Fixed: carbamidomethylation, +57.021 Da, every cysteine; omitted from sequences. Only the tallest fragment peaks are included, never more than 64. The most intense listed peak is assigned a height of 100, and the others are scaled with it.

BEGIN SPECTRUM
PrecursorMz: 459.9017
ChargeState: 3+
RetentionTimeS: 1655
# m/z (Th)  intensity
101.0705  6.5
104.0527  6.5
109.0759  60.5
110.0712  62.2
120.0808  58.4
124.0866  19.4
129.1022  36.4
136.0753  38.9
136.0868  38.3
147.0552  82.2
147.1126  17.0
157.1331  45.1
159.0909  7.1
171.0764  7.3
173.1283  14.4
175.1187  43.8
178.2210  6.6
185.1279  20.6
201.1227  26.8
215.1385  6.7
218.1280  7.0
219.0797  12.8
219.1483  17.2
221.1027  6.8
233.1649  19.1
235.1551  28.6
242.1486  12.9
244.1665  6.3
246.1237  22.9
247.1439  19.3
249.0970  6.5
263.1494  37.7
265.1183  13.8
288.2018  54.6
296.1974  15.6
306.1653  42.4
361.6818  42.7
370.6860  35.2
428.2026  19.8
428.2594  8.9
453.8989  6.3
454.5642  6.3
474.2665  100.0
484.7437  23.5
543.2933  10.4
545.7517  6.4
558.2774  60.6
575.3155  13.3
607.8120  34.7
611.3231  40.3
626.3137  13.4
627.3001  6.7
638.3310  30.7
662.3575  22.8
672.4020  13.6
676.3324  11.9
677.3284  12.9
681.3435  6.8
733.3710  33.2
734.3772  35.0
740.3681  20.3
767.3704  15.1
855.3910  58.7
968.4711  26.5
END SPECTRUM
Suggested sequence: [Delta:H(2)C(2)]-HVFIDEHGEIR
Assignment confidence: 85%
Monoisotopic mass: 1376.6837 Da | Backbone bonds with an ion: 9 of 10 | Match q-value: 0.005 | Order not shown by the fragments: G8-E9
Explained peaks: 110.0712 -> Imm-H, 120.0808 -> Imm-F, 136.0868 -> a(1), 175.1187 -> y(1), 219.1483 -> VF-CO internal, 235.1551 -> a(2), 247.1439 -> VF internal, 263.1494 -> b(2), 288.2018 -> y(2), 306.1653 -> y(5)²⁺, 361.6818 -> y(6)-H2O²⁺, 370.6860 -> y(6)²⁺, 428.2026 -> y(7)²⁺, 453.8989 -> precursor-H2O³⁺, 474.2665 -> y(4), 484.7437 -> y(8)²⁺, 545.7517 -> b(9)²⁺, 558.2774 -> y(9)²⁺, 607.8120 -> y(10)²⁺, 611.3231 -> y(5), 638.3310 -> b(5), 740.3681 -> y(6), 767.3704 -> b(6), 855.3910 -> y(7), 968.4711 -> y(8)

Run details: Experimental condition: run type: standard; material: synthetic tryptic peptide pool. Instrument and fragmentation method: Orbitrap Fusion ETD, HCD. The peptides are synthetic standards.